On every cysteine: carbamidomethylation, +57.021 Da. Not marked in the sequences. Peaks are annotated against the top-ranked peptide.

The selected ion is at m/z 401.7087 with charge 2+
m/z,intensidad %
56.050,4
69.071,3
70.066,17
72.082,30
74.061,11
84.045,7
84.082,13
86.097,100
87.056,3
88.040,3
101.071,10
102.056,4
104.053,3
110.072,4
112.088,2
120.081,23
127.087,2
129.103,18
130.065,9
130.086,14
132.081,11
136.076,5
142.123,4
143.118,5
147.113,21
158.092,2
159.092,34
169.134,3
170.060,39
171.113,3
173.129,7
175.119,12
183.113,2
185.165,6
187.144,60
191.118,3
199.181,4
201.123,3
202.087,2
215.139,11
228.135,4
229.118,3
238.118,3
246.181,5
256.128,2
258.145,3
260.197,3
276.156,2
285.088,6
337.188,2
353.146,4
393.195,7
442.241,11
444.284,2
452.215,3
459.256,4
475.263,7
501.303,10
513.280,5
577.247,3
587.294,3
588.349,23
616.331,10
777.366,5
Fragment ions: 147.113 -> y1 +K, 246.181 -> y2 +V, 444.284 -> y4 +PT, 501.303 -> y5 +G, 616.331 -> y6 +D, 129.103 -> y1-H2O, 130.086 -> y1-NH3, 393.195 -> p-NH3 2+, 238.118 -> int GPT-H2O, 256.128 -> int GPT, 70.066 -> imm. P, 72.082 -> imm. V, 74.061 -> imm. T, 84.082 -> imm. K-NH3, 88.040 -> imm. D, 159.092 -> imm. W
Best candidate: WDGPTVK, 99%
Formula: C37H55N9O11
Calculated monoisotopic mass: 801.4021 Da
Measured neutral mass: 801.403 Da
Order taken from the database: P4-T5

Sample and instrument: Protein digestion was performed with trypsin. Tandem mass spectra were obtained by HCD.